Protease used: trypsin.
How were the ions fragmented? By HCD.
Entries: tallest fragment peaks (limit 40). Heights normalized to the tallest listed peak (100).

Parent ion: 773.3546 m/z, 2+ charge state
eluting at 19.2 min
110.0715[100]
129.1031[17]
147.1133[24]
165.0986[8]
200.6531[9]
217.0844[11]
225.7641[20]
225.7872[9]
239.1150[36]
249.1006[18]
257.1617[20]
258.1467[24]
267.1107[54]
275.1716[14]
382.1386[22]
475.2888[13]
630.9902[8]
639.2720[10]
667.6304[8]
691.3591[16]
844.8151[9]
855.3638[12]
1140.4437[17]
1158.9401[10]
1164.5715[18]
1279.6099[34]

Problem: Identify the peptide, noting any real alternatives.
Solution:
1. HEN[Deamidated]GSLSESESLQK | firm, 99%

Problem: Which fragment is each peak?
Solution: H immonium = 110.0715, y1-H2O = 129.1031, y1 = 147.1133, internal SE = 217.0844, a2 = 239.1150, b2-H2O = 249.1006, y2-H2O = 257.1617, y2-NH3 = 258.1467, b2 = 267.1107, y2 = 275.1716, b3 = 382.1386, y4 = 475.2888, b6 = 639.2720, y6 = 691.3591, b8 = 855.3638, b11-H2O = 1140.4437, y11 = 1164.5715, y12 = 1279.6099

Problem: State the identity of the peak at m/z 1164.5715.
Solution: It is y11 at m/z 1164.5715: the last 11 residues (GSLSESESLQK), charge 1+.

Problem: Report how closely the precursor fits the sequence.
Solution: Calculated m/z 773.3550 implies an error of -0.5 ppm.